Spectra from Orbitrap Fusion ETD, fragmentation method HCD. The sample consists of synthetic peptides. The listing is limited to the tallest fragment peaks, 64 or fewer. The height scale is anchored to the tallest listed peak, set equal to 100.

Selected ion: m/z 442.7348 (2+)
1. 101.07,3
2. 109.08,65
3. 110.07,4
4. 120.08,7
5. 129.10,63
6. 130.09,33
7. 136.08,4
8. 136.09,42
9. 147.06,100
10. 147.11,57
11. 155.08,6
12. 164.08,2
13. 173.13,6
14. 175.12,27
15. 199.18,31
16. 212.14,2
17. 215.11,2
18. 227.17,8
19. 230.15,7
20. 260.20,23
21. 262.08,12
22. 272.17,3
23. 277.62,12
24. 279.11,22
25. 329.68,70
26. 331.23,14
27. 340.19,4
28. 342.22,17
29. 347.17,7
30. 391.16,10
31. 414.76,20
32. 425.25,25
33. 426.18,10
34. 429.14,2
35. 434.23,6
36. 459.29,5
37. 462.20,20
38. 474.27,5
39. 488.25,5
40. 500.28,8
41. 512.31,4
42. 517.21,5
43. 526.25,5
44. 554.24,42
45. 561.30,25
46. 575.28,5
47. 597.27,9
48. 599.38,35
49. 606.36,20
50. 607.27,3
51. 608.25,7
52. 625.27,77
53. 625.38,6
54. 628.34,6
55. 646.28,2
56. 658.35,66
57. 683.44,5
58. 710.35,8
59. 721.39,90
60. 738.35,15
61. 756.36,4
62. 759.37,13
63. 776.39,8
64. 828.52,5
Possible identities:
1. [+26.0157]-HDFQALK, probability 80%
Measured neutral mass: 883.455 Da
Marked peaks:
imm. Q	101.07
imm. H	110.07
imm. F	120.08
y(1)-H2O	129.10
y(1)-NH3	130.09
a(1)	136.09
y(1)	147.11
b(1)	164.08
y(4)^2	230.15
y(2)	260.20
b(4)^2	277.62
b(2)	279.11
y(3)	331.23
internal FQA	347.17
internal DFQ	391.16
b(3)	426.18
prec-NH3^2	434.23
y(4)	459.29
internal DFQA	462.20
b(4)	554.24
a(5)	597.27
y(5)	606.36
b(5)-H2O	607.27
b(5)	625.27
y(6)	721.39
b(6)	738.35